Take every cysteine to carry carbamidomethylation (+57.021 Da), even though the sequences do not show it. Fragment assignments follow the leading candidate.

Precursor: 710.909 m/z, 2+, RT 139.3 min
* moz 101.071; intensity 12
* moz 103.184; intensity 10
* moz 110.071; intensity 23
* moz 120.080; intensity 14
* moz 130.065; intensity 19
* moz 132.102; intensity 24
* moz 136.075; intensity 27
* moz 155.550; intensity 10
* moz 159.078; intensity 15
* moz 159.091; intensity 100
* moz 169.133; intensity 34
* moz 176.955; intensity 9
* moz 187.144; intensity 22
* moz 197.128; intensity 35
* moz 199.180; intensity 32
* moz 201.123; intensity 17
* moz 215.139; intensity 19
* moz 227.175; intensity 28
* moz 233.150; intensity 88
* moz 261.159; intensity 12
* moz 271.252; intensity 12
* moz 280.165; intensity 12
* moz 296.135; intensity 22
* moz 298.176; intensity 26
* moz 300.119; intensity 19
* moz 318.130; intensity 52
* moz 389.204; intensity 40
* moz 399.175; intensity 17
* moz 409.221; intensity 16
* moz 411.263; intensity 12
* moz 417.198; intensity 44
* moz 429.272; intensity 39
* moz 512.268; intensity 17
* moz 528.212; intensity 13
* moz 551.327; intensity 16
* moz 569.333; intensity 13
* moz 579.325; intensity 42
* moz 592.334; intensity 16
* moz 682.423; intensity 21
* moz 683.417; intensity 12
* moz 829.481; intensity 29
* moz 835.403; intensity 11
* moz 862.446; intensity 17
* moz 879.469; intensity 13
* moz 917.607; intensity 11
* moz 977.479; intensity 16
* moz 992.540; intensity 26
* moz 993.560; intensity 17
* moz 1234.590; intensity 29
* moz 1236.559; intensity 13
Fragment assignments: 120.080 (Imm-F) | 132.102 (y1) | 136.075 (Imm-Y) | 199.180 (a2) | 215.139 (y2-18) | 227.175 (b2) | 233.150 (y2) | 280.165 (int. PVT-18) | 298.176 (int. PVT) | 411.263 (y4-18) | 429.272 (y4) | 569.333 (b5) | 592.334 (y5) | 682.423 (b6) | 829.481 (b7) | 992.540 (b8)
Call: IIVENLFYPVTL
How sure: confident, 99%
Molecular formula: C70H109N13O18 | Measured neutral mass: 1419.803 Da | Specificity: one end was not made by the enzyme

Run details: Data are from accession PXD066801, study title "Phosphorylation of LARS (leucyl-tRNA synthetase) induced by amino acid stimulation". Origin (species): Homo sapiens. The sample: strain: HEK293T; material: cells; genotype: overexpression of FLAG-tagged LARS; extract: anti-FLAG affinity purification, in-gel digest of LARS band. The enzyme used for digestion was trypsin. Data were collected on Orbitrap Eclipse.